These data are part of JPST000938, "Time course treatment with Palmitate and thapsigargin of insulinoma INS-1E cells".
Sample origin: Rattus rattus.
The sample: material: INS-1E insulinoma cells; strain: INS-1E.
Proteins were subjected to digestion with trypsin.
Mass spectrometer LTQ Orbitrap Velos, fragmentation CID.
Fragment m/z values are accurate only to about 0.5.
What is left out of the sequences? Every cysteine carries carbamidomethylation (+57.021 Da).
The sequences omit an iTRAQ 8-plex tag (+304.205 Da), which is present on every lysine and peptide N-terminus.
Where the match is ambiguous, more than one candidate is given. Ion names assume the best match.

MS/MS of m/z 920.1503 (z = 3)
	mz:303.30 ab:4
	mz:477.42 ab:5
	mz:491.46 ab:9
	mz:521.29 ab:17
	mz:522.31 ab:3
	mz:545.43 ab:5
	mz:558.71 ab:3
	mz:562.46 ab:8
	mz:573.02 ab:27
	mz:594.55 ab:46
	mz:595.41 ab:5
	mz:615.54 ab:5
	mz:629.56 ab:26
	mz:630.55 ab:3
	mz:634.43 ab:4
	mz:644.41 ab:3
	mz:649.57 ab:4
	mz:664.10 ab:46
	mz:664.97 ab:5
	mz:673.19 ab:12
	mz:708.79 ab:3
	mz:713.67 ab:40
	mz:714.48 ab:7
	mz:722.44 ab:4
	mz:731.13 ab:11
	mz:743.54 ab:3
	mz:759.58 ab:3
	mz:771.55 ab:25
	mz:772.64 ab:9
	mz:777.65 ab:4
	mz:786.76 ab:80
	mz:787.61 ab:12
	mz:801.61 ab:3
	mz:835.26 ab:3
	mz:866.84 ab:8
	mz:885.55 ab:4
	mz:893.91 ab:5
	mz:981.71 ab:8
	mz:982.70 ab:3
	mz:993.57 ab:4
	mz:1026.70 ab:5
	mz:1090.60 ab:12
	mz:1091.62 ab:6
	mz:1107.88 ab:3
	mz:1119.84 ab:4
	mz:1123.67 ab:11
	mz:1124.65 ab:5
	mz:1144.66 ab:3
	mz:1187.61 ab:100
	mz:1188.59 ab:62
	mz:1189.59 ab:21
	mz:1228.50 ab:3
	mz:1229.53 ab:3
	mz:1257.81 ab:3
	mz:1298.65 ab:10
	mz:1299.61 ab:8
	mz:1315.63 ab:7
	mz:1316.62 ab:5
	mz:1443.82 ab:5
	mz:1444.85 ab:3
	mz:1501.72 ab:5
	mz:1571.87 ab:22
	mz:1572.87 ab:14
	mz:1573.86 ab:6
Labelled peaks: 303.30 [y2], 491.46 [b6 2+], 521.29 [b2], 522.31 [b2 isotope], 545.43 [y4], 573.02 [b7 2+], 594.55 [y10 2+], 629.56 [b8 2+], 634.43 [b3], 644.41 [y5], 664.10 [b9-H2O 2+], 673.19 [b9 2+], 713.67 [b10-H2O 2+], 722.44 [b10 2+], 759.58 [y6], 771.55 [b4], 772.64 [b4 isotope], 786.76 [b11 2+], 835.26 [b12 2+], 981.71 [b6], 982.70 [b6 isotope], 993.57 [y8], 1090.60 [y9], 1091.62 [y9 isotope], 1107.88 [b17 2+], 1119.84 [y19 2+], 1144.66 [b7], 1187.61 [y10], 1188.59 [y10 isotope], 1257.81 [b8], 1298.65 [y11-NH3], 1299.61 [y11-NH3 isotope], 1315.63 [y11], 1316.62 [y11 isotope], 1443.82 [b10], 1444.85 [b10 isotope], 1501.72 [y13], 1571.87 [b11], 1572.87 [b11 isotope]
First choice: TDLHPIYISVQPPSM[Oxidation]DVLEQR (confidence 0.99)
PTMs: oxidation on M15 | Formula: C115[13C]7H196N31[15N]O38S | Precursor mass error: -0.9 ppm | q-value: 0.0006 | Protein: Guanylate kinase (Guk1, A6HEY0) | Protein positions: 134-154